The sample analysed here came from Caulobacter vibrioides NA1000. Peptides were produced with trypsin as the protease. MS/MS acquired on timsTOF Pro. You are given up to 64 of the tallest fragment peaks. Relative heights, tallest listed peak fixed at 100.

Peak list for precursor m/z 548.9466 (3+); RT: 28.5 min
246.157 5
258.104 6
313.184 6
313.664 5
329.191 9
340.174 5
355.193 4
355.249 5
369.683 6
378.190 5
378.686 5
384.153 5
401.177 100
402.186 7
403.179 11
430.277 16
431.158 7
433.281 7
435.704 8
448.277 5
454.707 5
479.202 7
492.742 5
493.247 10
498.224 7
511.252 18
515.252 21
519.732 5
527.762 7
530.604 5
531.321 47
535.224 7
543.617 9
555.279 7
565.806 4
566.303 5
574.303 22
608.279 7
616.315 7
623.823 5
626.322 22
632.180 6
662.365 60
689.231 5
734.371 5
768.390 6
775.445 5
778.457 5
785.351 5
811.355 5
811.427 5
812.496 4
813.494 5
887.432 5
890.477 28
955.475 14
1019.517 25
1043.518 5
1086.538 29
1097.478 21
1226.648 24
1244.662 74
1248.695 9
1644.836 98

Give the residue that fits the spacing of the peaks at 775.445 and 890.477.
The match is aspartate (D): gap 115.032, residue mass 115.027.

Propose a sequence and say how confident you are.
{"REDPKEDLMTAIAR": 0.99}

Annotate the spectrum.
401.177,b3
1644.836,precursor
1244.662,y11
662.365,y6
531.321,y5
890.477,y8
1019.517,y9
1226.648,y11-H2O
574.303,y10^2
626.322,b5
1097.478,b9-NH3
430.277,y4
435.704,b7^2
608.279,b10^2
498.224,b4
378.190,b6^2
384.153,b3-NH3
775.445,y7
313.664,b5^2
566.303,y10-NH3^2 13C
246.157,y2
565.806,y10-NH3^2

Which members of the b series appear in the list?
b3, b4, b5, b6, b7 and b10.

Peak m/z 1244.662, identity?
The peak at m/z 1244.662 belongs to y11, i.e. the last 11 residues (PKEDLMTAIAR), charge 1+.